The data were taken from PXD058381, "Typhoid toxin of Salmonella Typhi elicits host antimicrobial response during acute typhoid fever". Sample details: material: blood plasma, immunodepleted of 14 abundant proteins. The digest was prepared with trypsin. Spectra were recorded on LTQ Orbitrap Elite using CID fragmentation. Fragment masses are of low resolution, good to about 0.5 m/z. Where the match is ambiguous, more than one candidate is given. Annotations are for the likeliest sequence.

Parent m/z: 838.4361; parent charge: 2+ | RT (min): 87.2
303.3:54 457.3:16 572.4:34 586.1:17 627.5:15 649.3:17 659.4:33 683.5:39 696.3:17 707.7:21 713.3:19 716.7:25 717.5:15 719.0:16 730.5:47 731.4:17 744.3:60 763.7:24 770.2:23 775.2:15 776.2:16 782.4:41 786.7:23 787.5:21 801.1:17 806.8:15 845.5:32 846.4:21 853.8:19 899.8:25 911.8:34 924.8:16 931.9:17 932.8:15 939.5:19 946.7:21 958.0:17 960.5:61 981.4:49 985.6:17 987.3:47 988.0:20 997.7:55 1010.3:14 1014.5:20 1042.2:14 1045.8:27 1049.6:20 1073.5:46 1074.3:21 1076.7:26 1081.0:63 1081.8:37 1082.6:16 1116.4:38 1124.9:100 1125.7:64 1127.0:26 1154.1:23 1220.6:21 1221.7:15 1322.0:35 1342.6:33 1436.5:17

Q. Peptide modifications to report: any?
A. No, nothing to report.

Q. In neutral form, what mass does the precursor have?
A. Mass (neutral) 1674.858 Da, computed as (m/z − 1.00728) × 2.

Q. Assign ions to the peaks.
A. y9 (960.5) | y2 (303.3) | y7 (730.5) | y10 (1073.5) | y14++ (782.4) | y5 (572.4) | y6 (659.4) | y8 (845.5) | a10 (1076.7) | y11 (1220.6) | y8 isotope (846.4) | b8 (946.7) | y7 isotope (731.4) | y4-H2O (457.3) | y11 isotope (1221.7)

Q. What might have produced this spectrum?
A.
  LLQTFLDDASPGDKR (confident, 99%)